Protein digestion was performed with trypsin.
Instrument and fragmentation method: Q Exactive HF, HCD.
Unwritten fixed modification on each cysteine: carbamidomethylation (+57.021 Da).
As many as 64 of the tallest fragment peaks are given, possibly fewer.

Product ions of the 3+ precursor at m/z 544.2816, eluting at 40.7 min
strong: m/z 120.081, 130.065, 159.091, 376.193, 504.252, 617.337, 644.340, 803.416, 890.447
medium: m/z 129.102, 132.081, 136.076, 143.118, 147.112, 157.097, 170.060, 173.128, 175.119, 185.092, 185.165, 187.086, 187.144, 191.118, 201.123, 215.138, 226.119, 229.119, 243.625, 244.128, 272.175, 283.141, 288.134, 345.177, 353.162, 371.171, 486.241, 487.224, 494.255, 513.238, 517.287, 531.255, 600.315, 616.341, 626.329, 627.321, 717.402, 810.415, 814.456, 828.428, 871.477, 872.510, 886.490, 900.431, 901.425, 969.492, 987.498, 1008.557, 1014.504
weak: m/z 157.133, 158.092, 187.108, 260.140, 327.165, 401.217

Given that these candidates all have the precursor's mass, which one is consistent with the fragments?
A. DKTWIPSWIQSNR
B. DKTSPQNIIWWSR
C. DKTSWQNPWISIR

The answer is A. The counts of b and y ions that match are 14 for A, 4 for B and 4 for C.

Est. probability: 0.98
Identified fragments: 157.097 [int. PS-CO] | 158.092 [y1-NH3] | 159.091 [imm. W] | 175.119 [y1] | 185.092 [int. PS] | 226.119 [b2-H2O] | 243.625 [y4-H2O(2+)] | 244.128 [b2] | 260.140 [int. TW-CO] | 288.134 [int. TW] | 327.165 [b3-H2O] | 345.177 [b3] | 353.162 [int. PSW-H2O] | 371.171 [int. PSW] | 376.193 [y3] | 401.217 [int. TWI] | 486.241 [y4-H2O] | 487.224 [y4-NH3] | 494.255 [y8(2+)] | 504.252 [y4] | 531.255 [b4] | 600.315 [y5-NH3] | 616.341 [a5] | 617.337 [y5] | 626.329 [b5-H2O] | 644.340 [b5] | 803.416 [y6] | 810.415 [b7-H2O] | 828.428 [b7] | 890.447 [y7] | 969.492 [y8-H2O] | 987.498 [y8] | 1014.504 [b8]